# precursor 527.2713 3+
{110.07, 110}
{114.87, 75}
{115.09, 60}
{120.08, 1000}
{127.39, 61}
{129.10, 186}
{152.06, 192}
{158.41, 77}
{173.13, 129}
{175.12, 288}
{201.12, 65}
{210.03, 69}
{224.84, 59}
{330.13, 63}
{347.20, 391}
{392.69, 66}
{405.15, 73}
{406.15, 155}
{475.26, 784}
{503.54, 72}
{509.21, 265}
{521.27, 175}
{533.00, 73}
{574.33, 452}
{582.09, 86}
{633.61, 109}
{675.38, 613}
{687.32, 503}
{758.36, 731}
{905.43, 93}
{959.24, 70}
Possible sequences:
1. NRFGPDAFTVQATR, 99%
Modifications: none; Formula: C69H106N22O21; Monoisotopic mass: 1578.7903 Da; Intensity explained: 73%; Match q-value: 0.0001; Residues whose order the peaks leave open: N1-D6, A12-T13
Fragment ions:
| m/z | ion |
|---|---|
| 120.08 | imm. F |
| 173.13 | internal-TV-28 |
| 175.12 | y1 |
| 201.12 | internal-TV |
| 347.20 | y3 |
| 475.26 | y4 |
| 521.27 | prec-18^3+ |
| 574.33 | y5 |
| 675.38 | y6 |
| 687.32 | b6 |
| 758.36 | b7 |
| 905.43 | b8 |

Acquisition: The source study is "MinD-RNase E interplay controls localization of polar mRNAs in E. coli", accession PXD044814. Source species: Escherichia coli. The study asks which proteins localize E. coli mRNAs to the cell poles. Polar transcripts tagged with MS2 binding sites, or an untagged binding-site control, were expressed in a minicell-producing strain. Proteins bound to MS2-GFP were pulled down from purified minicells with anti-GFP and identified by LC-MS/MS. Conditions of this sample: strain: chi1488 (minicell-producing); material: minicells (cell poles); extract: anti-GFP pull-down of MS2-GFP-bound RNA, on-bead tryptic digest. Proteolysis was carried out with trypsin. These spectra were measured on Q Exactive Plus. These are deconvoluted peaks, so an ion of higher charge, the precursor included, can appear at its 1+ m/z.